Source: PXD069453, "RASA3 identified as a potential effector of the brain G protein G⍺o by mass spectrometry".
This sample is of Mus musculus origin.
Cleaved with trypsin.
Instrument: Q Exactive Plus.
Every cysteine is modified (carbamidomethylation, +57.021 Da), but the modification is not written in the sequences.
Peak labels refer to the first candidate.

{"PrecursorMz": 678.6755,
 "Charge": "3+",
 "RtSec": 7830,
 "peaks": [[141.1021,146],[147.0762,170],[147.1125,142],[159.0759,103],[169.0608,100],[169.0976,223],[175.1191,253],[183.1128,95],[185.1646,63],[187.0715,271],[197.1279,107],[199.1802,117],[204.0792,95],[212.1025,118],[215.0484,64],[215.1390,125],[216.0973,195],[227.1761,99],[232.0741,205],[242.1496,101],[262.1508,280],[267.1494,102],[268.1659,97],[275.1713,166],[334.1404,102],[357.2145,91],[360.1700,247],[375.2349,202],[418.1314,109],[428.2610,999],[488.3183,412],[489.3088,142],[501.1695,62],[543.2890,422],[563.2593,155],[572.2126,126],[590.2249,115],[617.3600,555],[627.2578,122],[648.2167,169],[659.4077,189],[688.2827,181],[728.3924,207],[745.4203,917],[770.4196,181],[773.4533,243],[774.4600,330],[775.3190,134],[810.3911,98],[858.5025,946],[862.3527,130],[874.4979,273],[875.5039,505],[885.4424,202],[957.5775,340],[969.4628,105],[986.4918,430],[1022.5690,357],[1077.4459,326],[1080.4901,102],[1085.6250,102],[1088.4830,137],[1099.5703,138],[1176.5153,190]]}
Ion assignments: y1 = 175.12; b2-17 = 183.11; y2 = 262.15; b3 = 360.17; y3 = 375.23; y4 = 488.32; PCASSS internal = 590.22; y5 = 617.36; b6 = 688.28; y6-17 = 728.39; y6 = 745.42; b7 = 775.32; y7 = 858.50; b8 = 862.35; y8 = 957.58; b10 = 1077.45; y9 = 1085.63; b11 = 1176.52
Rank 1: KACPCASSSQVLQELLSR
Posterior probability: 99%
Modifications: only the fixed ones | Backbone bonds with an ion: 13 of 17 | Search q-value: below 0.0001 | Observed mass: 2033.005 Da | Order not fixed by the main ion series: K1-C3, P4-A6